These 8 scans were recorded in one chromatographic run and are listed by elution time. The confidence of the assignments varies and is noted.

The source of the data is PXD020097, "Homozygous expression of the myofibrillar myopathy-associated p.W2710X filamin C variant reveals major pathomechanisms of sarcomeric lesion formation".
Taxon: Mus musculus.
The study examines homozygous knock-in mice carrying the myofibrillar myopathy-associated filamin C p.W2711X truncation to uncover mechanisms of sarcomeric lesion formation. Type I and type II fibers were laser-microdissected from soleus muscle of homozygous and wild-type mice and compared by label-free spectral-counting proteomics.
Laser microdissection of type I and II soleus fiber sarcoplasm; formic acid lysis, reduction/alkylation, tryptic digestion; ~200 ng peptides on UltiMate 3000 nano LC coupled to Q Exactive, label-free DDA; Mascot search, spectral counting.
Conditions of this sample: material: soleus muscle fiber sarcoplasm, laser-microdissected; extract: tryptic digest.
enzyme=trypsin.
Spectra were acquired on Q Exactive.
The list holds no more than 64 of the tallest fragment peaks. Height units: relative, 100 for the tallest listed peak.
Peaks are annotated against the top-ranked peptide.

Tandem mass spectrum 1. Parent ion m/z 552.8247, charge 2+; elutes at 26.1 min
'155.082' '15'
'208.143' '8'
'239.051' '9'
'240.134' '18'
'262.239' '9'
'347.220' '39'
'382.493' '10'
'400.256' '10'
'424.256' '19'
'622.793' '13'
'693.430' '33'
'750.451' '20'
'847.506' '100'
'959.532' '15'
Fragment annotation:
400.26: y_4
693.43: y_7 +PPV
347.22: y_7^2
750.45: y_8 +G
847.51: y_9 +P
424.26: y_9^2
240.13: b_2-H2O
155.08: PG internal
Interpretation: EKPGPPVGPVK, probability 90%
Chemical formula: C51H85N13O14; Theoretical neutral mass: 1103.6339 Da; Precursor mass error: +0.9 ppm; Protein: Titin (Ttn, A2ASS6); Organism: Mus musculus; Specificity: one end was not made by the enzyme; Order taken from the database: E1-K2, P5-V7, G8-K11

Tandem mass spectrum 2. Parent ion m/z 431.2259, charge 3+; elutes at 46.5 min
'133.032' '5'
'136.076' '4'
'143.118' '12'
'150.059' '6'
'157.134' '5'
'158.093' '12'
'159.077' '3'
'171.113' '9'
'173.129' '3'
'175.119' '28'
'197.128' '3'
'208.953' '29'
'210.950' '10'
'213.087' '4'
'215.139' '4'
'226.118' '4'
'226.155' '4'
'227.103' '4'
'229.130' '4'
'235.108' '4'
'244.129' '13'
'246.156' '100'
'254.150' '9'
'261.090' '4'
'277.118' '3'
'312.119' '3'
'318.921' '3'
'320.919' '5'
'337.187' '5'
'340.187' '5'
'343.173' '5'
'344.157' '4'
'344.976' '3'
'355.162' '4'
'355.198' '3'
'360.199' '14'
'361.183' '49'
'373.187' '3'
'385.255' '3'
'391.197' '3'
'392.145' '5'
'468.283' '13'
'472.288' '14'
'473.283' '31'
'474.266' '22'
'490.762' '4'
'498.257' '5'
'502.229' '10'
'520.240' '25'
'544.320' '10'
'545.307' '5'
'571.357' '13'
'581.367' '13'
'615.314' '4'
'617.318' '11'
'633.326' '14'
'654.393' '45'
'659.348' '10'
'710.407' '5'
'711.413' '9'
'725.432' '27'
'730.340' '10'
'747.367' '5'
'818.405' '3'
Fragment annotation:
175.12: y_1 +R
246.16: y_2 +A
361.18: y_3 +N[+0.9840]
474.27: y_4 +L
545.31: y_5 +A
659.35: y_6 +N
244.13: b_2 +KD
391.20: b_3 +F
520.24: b_4 +E
633.33: b_5 +L
747.37: b_6 +N
818.41: b_7 +A
158.09: y_1-NH3
229.13: y_2-NH3
343.17: y_3-H2O
344.16: y_3-NH3
226.12: b_2-H2O
227.10: b_2-NH3
373.19: b_3-H2O
502.23: b_4-H2O
615.31: b_5-H2O
730.34: b_6-NH3
277.12: FE internal
392.15: DFE internal
Interpretation: KDFELNALN[+0.9840]AR, probability 99%
Chemical formula: C56H90N16O19; Theoretical neutral mass: 1290.6568 Da; Precursor mass error: -0.7 ppm; Protein: Myosin-7 (Myh7, Q91Z83); Organism: Mus musculus; Order taken from the database: K1-D2

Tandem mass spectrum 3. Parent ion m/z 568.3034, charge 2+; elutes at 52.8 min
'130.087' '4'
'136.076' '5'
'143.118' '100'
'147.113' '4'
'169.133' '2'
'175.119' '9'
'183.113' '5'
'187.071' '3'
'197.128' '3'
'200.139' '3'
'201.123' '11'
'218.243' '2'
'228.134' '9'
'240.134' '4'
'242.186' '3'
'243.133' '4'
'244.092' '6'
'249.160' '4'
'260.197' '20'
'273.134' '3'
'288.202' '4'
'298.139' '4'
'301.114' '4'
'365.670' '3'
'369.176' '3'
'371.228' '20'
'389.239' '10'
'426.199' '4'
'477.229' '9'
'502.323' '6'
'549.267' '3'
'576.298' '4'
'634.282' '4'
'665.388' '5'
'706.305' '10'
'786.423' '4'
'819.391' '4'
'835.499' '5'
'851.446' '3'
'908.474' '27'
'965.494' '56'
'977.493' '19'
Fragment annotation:
147.11: y_1 +K
260.20: y_2 +L
389.24: y_3 +E
502.32: y_4 +I
665.39: y_5 +Y
851.45: y_7 +GE
908.47: y_8 +G
965.49: y_9 +G
228.13: b_2 +[+57.0215]-IG
634.28: b_6
130.09: y_1-NH3
242.19: y_2-H2O
371.23: y_3-H2O
143.12: a_1
200.14: a_2
187.07: GE internal
243.13: IE internal
244.09: GGE internal
301.11: GGGE internal
136.08: Imm-Y
Interpretation: [+57.0215]-IGGGEYIELK, probability 75%

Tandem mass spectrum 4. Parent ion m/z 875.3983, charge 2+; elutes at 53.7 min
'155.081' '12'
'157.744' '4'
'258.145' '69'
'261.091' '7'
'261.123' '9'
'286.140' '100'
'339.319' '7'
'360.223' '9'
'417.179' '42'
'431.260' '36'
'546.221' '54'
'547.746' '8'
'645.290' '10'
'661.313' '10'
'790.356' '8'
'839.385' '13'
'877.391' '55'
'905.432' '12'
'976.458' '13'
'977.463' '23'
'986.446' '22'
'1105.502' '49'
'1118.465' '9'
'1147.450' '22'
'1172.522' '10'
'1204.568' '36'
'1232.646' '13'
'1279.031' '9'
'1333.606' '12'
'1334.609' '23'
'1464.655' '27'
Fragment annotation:
360.22: y_3 +NVK
431.26: y_4 +A
661.31: y_6 +DD
790.36: y_7 +E
877.39: y_8 +S
976.46: y_9 +V
1105.50: y_10 +E
1204.57: y_11 +V
1333.61: y_12 +E
1464.66: y_13 +M
286.14: b_2 +[+57.0215]-VE
417.18: b_3 +M
546.22: b_4 +E
645.29: b_5 +V
258.15: a_2
261.09: EM internal
Interpretation: [+57.0215]-VEMEVEVSEDDANVK, probability 70%

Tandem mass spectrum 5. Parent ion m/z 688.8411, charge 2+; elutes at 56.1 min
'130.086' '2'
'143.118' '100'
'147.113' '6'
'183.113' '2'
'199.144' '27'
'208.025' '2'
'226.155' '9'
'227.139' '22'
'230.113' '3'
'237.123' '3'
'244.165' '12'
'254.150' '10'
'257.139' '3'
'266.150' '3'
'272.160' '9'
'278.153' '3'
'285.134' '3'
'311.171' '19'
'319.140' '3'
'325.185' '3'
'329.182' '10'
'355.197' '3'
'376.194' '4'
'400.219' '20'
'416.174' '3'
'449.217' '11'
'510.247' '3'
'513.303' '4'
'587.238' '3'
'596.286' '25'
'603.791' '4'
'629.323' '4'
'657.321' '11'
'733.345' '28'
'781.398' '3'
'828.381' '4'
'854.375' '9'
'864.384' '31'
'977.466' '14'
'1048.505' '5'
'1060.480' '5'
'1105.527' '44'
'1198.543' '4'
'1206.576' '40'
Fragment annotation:
147.11: y_1 +K
278.15: y_2 +M
449.22: y_4 +GN
596.29: y_5 +F
733.35: y_6 +H
864.38: y_7 +M
977.47: y_8 +I
1048.51: y_9 +A
1105.53: y_10 +G
1206.58: y_11 +T
603.79: y_11^2
272.16: b_2 +[+57.0215]-LT
329.18: b_3 +G
400.22: b_4 +A
513.30: b_5 +I
781.40: b_7 +MH
130.09: y_1-NH3
254.15: b_2-H2O
311.17: b_3-H2O
143.12: a_1
244.17: a_2
230.11: TGA internal
257.14: HF-CO internal
285.13: HF internal
319.14: FGN internal
416.17: MHF internal
Interpretation: [+57.0215]-LTGAIMHFGNMK, probability 85%
Chemical formula: C60H97N17O16S2; Theoretical neutral mass: 1375.6741 Da; Precursor mass error: -4.7 ppm; Protein: Myosin-7 (Myh7, Q91Z83); Organism: Mus musculus; Order taken from the database: G9-N10

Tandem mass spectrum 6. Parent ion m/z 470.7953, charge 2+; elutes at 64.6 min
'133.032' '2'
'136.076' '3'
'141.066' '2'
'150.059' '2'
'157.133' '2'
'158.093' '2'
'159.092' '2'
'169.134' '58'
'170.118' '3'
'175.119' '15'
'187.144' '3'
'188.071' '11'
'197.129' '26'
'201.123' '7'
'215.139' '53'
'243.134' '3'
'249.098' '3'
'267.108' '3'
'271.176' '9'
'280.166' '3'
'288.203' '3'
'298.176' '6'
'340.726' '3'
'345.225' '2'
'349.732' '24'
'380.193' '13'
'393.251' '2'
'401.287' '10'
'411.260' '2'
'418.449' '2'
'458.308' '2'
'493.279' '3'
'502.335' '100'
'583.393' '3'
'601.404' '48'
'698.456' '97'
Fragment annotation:
175.12: y_1 +R
288.20: y_2 +L
401.29: y_3 +L
502.34: y_4 +T
601.40: y_5 +V
698.46: y_6 +P
349.73: y_6^2
243.13: b_2 +EL
158.09: y_1-NH3
271.18: y_2-NH3
583.39: y_5-H2O
340.73: y_6-H2O^2
215.14: a_2
169.13: PV-CO internal
197.13: PV internal
201.12: VT internal
280.17: PVT-H2O internal
298.18: PVT internal
411.26: LPVT internal
Interpretation: ELPVTLLR, probability 99%
Chemical formula: C43H77N11O12; Theoretical neutral mass: 939.5753 Da; Precursor mass error: +0.8 ppm; Protein: Obscurin (Obscn, A2AAJ9); Organism: Mus musculus; Order taken from the database: E1-L2

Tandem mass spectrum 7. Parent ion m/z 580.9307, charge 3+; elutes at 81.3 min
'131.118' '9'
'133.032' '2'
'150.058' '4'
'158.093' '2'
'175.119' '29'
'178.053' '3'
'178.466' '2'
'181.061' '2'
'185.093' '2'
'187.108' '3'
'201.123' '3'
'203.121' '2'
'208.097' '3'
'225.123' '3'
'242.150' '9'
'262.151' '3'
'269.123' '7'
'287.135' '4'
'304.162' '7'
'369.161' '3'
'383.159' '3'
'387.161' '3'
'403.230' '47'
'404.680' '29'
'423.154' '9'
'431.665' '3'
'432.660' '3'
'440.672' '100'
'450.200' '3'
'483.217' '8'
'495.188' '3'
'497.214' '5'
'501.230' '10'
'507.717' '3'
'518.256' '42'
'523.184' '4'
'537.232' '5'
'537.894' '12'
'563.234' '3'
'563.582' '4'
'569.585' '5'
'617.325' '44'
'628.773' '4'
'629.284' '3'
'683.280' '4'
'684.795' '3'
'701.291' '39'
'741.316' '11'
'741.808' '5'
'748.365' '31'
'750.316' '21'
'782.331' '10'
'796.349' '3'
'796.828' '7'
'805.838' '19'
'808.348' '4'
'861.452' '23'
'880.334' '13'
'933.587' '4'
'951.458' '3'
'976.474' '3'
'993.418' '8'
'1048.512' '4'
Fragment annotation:
175.12: y_1 +R
304.16: y_2 +E
403.23: y_3 +V
518.26: y_4 +D
617.33: y_5 +V
748.37: y_6 +M
861.45: y_7 +L
976.47: y_8 +D
628.77: y_10^2 +IE[+37.9469]
750.32: y_12^2 +NE
242.15: b_2 +LQ
880.33: b_7
993.42: b_8 +L
158.09: y_1-NH3
287.14: y_2-NH3
501.23: y_4-NH3
563.23: y_9-H2O^2
741.32: y_12-H2O^2
741.81: y_12-NH3^2
805.84: y_13-NH3^2
225.12: b_2-NH3
Interpretation: LQNEIEDLMVDVER with a calcium ion in place of two protons (+37.947 Da); the site is not settled, probability 90%

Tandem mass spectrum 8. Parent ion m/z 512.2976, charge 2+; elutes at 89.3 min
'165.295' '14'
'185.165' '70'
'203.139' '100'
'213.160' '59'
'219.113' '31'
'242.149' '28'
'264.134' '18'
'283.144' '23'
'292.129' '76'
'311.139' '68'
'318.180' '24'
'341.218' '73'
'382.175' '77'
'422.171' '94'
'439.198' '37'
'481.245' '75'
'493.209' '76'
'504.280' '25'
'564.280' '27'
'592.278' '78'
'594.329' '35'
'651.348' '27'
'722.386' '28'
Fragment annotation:
203.14: y_2 +IA
213.16: b_2 +VI
341.22: b_3 +Q
504.28: b_4 +Y
651.35: b_5 +F
722.39: b_6 +A
185.17: a_2
318.18: FAV internal
382.18: YFA internal
439.20: QYF internal
481.25: YFAV internal
Interpretation: VIQYFAVIA, probability 99%
Chemical formula: C51H78N10O12; Theoretical neutral mass: 1022.5801 Da; Precursor mass error: +0.6 ppm; Protein: Myosin-7 (Myh7, Q91Z83); Organism: Mus musculus; Specificity: one end was not made by the enzyme; Order taken from the database: V1-I2, I8-A9